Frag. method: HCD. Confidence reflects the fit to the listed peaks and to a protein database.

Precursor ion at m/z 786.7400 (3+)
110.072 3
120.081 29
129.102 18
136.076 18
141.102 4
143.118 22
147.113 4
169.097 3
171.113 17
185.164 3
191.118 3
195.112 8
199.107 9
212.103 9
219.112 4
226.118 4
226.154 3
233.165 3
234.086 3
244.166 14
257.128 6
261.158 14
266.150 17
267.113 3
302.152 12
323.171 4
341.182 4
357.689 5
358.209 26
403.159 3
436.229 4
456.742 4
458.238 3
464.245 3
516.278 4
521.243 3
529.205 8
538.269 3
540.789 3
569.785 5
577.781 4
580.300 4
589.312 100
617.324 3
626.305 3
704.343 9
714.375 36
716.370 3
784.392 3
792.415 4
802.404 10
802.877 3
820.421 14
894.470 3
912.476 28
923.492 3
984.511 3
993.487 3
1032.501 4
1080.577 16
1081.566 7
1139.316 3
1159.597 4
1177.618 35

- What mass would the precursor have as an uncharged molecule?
  Applying (m/z − 1.00728) × 3 yields 2357.198 Da.

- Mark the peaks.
  y1 +K (147.113), y2 +N (261.158), y3 +P (358.209), y5 +SA (516.278), y6 +T (617.324), y7 +P (714.375), y7++ (357.689), y9 +PT (912.476), y9++ (456.742), y11 +PA (1080.577), y11++ (540.789), y12 +P (1177.618), y12++ (589.312), b2 +GI (171.113), b3 +M (302.152), y1-H2O (129.102), y3-NH3 (341.182), y9-H2O (894.470), y12-H2O (1159.597), y12-H2O++ (580.300), b7-H2O (704.343), a2 (143.118), PA-CO internal (141.102), PA internal (169.097), FA-CO internal (191.118), PP internal (195.112), PT internal (199.107), PN internal (212.103), FA internal (219.112), QP internal (226.118), PPA internal (266.150), QPP internal (323.171), imm. F (120.081), imm. Y (136.076)

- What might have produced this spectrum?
  - GIMYTGVLFAQPPAPTPTSAPNK (confidence 99%)

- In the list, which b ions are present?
  b2 and b3.

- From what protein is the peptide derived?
  AT-rich interactive domain-containing protein 3A (ARID3A, Q99856), residues 527 to 549.